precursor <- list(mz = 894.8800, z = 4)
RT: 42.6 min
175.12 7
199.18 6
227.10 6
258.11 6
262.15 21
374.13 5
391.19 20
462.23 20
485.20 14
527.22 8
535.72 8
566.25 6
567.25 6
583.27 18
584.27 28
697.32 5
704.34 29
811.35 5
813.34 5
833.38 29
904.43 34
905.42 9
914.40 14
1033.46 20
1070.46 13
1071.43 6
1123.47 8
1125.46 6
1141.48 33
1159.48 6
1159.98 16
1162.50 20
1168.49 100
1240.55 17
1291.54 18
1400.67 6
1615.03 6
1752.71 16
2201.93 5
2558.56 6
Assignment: QEPEVNGGSGDAVPSGNEVSENMEEEAENQAESR as its M+1 isotope
Reliability: medium
Alternatives: QEPEVNGGSGDAVPSGN[Deamidated]EVSENMEEEAENQAESR (very low)
Species: Homo sapiens | Neutral mass: 3575.491 Da (M+1 peak)
Marked peaks, assuming the first: 175.12 is y(1) | 227.10 is internal-EP | 258.11 is b(2) | 262.15 is y(2) | 391.19 is y(3) | 462.23 is y(4) | 485.20 is internal-PSGNE | 566.25 is b(5)-NH3 | 583.27 is b(5) | 584.27 is internal-PSGNEV | 697.32 is b(6) | 704.34 is y(6) | 833.38 is y(7) | 904.43 is y(8) | 1033.46 is y(9) | 1070.46 is b(11) | 1123.47 is b(12)-H2O | 1141.48 is b(12) | 1159.48 is y(21)-H2O++ | 1159.98 is y(21)-NH3++ | 1162.50 is y(10) | 1168.49 is y(21)++ | 1240.55 is b(13) | 1291.54 is y(11) | 1752.71 is y(15)

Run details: The sample derives from Homo sapiens. Protease used: trypsin. The technique used to fragment the peptides was HCD.